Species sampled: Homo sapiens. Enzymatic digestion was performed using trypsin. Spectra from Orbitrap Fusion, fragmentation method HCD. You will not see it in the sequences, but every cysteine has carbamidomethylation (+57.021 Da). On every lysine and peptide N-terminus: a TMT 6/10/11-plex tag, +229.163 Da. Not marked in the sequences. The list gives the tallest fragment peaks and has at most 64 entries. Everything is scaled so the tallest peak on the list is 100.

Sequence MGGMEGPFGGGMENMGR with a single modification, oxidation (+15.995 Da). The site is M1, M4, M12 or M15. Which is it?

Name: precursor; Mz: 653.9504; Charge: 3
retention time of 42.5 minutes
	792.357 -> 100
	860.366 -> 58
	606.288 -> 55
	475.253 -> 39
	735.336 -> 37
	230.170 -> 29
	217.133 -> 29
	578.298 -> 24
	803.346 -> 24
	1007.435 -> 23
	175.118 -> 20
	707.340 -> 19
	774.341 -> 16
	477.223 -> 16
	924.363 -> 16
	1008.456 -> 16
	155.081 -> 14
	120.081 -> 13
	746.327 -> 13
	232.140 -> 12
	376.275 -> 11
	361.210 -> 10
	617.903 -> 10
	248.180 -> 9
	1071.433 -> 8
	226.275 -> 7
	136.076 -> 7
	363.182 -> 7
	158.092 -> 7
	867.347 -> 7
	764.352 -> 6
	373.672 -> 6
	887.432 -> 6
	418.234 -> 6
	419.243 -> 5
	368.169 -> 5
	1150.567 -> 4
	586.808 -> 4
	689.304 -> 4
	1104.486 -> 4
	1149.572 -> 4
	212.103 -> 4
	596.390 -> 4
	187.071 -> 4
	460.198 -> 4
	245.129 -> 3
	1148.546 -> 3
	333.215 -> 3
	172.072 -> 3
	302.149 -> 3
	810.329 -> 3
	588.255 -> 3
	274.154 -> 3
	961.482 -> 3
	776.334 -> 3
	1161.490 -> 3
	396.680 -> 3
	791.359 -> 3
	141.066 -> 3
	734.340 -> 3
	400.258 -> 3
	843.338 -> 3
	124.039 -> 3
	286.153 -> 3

For y3 at 363.182 and y4 at 477.223, M12 gives a match and placement on M15 gives none. Agreement with b4 at 606.288, b5 at 735.336 and b6 at 792.357 is found for M12 but not for M4. Ion evidence (b3 at 475.253, b4 at 606.288 and b6 at 792.357) fits M12, not M1. Site = M12; peptide = MGGMEGPFGGGM(ox)ENMGR.

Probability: 0.99
Marked peaks:
175.118,y1 +R
232.140,y2 +G
363.182,y3 +M
477.223,y4 +N
810.329,y7 +GM(ox)E
867.347,y8 +G
924.363,y9 +G
1071.433,y10 +F
361.210,b1 +M
418.234,b2 +G
475.253,b3 +G
606.288,b4 +M
735.336,b5 +E
792.357,b6 +G
158.092,y1-NH3
460.198,y4-NH3
588.255,y5-H2O
689.304,y6-CH4SO
746.327,y7-CH4SO
803.346,y8-CH4SO
860.366,y9-CH4SO
1007.435,y10-CH4SO
1104.486,y11-CH4SO
774.341,b6-H2O
333.215,a1
578.298,a4
707.340,a5
155.081,int GP
172.072,int GGG
187.071,int EG
217.133,int PF-CO
245.129,int PF
302.149,int GPF
120.081,immonium F
230.170,tag ion